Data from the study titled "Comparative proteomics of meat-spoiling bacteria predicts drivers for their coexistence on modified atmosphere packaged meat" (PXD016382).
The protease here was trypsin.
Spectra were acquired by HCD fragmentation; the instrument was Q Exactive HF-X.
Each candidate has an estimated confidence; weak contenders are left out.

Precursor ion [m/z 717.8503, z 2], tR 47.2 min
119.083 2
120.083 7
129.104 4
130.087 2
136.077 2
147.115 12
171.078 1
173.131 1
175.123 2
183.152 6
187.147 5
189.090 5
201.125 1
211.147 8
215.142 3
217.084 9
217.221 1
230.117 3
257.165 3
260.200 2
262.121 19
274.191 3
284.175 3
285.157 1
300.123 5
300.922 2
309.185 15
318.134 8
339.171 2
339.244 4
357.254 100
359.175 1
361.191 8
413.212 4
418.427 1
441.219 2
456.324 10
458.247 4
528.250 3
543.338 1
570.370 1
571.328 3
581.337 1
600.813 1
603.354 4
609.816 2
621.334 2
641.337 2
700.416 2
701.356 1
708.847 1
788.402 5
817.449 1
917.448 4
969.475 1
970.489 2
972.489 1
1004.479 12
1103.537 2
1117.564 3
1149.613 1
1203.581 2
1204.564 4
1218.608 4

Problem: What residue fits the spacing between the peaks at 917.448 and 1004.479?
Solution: The gap equals 87.031 and corresponds to serine (S), which has a residue mass of 87.032.

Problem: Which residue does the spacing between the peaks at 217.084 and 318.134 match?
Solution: They sit 101.050 apart, and that matches threonine (T) (residue mass 101.048).

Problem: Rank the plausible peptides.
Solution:
- SETLSEFIDEHK	0.99

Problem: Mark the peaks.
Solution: 120.083 -> F immonium; 129.104 -> y1-H2O; 130.087 -> y1-NH3; 147.115 -> y1; 189.090 -> a2; 217.084 -> b2; 284.175 -> y2; 300.123 -> b3-H2O; 318.134 -> b3; 528.250 -> y4; 609.816 -> y10++; 641.337 -> y5; 708.847 -> precursor-H2O++; 788.402 -> y6; 917.448 -> y7; 1004.479 -> y8; 1117.564 -> y9; 1218.608 -> y10

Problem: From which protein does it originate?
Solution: Bifunctional protein GlmU (glmU, A0A9Q3SU96, Leuconostoc gasicomitatum), residues 110 to 121.